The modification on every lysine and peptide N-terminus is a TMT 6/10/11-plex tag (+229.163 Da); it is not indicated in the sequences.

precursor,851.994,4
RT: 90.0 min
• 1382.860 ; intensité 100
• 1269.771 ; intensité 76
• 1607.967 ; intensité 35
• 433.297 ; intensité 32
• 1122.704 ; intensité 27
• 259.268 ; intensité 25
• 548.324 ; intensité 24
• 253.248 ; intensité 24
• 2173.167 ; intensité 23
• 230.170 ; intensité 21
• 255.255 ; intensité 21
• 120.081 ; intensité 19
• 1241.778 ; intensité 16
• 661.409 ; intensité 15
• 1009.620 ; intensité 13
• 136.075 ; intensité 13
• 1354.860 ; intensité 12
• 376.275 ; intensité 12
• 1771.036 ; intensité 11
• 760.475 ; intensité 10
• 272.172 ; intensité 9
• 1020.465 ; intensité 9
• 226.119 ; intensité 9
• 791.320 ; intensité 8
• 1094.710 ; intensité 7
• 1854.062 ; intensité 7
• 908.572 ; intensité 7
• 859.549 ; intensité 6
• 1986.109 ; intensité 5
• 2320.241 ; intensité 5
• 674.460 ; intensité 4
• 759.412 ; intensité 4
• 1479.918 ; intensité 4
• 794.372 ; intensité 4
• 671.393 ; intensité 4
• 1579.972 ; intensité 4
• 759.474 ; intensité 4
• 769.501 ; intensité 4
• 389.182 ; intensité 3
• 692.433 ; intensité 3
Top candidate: SKPHTLFLPQYTDADFILVVLN(deam)GK
Estimated probability: 99%
Modifications: deamidation on N22
Share of listed intensity explained: 81%
Bond coverage: 17 of 23
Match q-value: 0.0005
Species: Pisum sativum
Peak labels:
  120.081 immonium F
  136.075 immonium Y
  226.119 int. PQ
  230.170 intact tag
  376.275 y1
  389.182 int. PQY
  433.297 y2
  548.324 y3
  661.409 y4
  674.460 b2
  760.475 y5
  859.549 y6
  908.572 b4
  1009.620 b5
  1094.710 a6
  1122.704 b6
  1241.778 a7
  1269.771 b7
  1354.860 a8
  1382.860 b8
  1479.918 b9
  1579.972 a10
  1607.967 b10
  1771.036 b11
  1854.062 b12-H2O
  2173.167 b15
  2320.241 b16

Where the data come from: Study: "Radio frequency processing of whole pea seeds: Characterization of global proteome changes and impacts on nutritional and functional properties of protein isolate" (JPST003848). Sample origin: Lathyrus oleraceus subsp. oleraceus. Recorded for this sample: material: seed protein isolate. Proteolytic enzyme: trypsin. Spectrometer: Q Exactive.